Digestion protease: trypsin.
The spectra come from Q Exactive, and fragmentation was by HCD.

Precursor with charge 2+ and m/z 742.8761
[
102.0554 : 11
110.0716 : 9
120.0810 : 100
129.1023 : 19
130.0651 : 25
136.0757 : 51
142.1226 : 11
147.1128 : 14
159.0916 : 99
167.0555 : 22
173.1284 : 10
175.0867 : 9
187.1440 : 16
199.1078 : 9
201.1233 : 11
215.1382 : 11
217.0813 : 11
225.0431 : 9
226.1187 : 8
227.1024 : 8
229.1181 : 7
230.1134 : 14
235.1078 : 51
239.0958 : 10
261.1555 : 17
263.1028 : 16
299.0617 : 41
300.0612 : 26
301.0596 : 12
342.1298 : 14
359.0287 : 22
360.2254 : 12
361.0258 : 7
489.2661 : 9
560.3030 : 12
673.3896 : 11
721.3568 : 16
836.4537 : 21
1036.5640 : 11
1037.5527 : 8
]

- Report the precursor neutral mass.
  1483.738 Da, i.e. (m/z − 1.00728) × 2.

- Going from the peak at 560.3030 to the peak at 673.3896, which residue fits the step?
  Gap 113.0866: leucine or isoleucine (L/I), residue mass 113.0841.

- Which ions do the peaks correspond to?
  102.0554 immonium E; 120.0810 immonium F; 129.1023 y(1)-H2O; 136.0757 immonium Y; 147.1128 y(1); 159.0916 immonium W; 173.1284 internal-SL-CO; 201.1233 internal-SL; 229.1181 internal-EV; 235.1078 a(2); 261.1555 y(2); 263.1028 b(2); 360.2254 y(3); 489.2661 y(4); 560.3030 y(5); 673.3896 y(6); 836.4537 y(7); 1036.5640 y(9)

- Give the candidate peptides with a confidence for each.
  DFWSLYLAEVNK (0.99)

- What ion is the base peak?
  What appears at m/z 120.0810 is immonium F, namely the immonium ion of phenylalanine.

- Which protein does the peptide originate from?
  GH15549p (CG1809, Q9I7R7), residues 334 to 345.

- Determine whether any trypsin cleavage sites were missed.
  Count: 0.

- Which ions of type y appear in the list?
  y1, y2, y3, y4, y5, y6, y7 and y9.